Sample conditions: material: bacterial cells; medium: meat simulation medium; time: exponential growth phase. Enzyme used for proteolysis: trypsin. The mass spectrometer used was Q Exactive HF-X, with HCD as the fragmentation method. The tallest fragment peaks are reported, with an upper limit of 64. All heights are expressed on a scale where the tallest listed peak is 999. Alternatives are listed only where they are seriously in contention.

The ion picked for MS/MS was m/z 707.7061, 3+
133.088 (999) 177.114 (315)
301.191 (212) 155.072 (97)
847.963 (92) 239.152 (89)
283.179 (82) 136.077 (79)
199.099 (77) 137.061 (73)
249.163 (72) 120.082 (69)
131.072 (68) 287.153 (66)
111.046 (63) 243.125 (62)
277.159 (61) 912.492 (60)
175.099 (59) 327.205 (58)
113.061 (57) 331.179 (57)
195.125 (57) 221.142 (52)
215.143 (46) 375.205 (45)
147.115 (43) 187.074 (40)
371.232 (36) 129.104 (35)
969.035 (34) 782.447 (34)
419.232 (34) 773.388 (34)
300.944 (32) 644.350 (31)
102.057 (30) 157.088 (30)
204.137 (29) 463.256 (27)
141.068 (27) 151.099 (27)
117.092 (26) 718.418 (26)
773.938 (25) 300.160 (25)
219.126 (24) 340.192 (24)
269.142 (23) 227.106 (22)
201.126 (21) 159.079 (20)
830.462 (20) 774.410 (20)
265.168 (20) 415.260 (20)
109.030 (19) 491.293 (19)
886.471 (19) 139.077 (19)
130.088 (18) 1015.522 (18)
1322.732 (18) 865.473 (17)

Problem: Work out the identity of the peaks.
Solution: y1 +K (147.12), y2 +G (204.14), y3 +P (301.19), y3^2 (151.10), y6 +NTQ (644.35), y7 +E (773.39), y8 +L (886.47), y9 +E (1015.52), b2 +YL (277.16), b4 +LT (491.29), y1-H2O (129.10), y1-NH3 (130.09), y3-H2O (283.18), a2 (249.16), immonium E (102.06), immonium F (120.08), immonium Y (136.08)

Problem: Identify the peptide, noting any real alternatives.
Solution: YLLTPEIFEELENTQPGK (99%)

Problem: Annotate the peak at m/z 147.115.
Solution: Assignment for m/z 147.115: y1, i.e. the last residue (K), charge 1+.

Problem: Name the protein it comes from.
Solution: UTP--glucose-1-phosphate uridylyltransferase (galU, A0AB35FY88, Leuconostoc gelidum), residues 207 to 224 (shared; other genes: 1).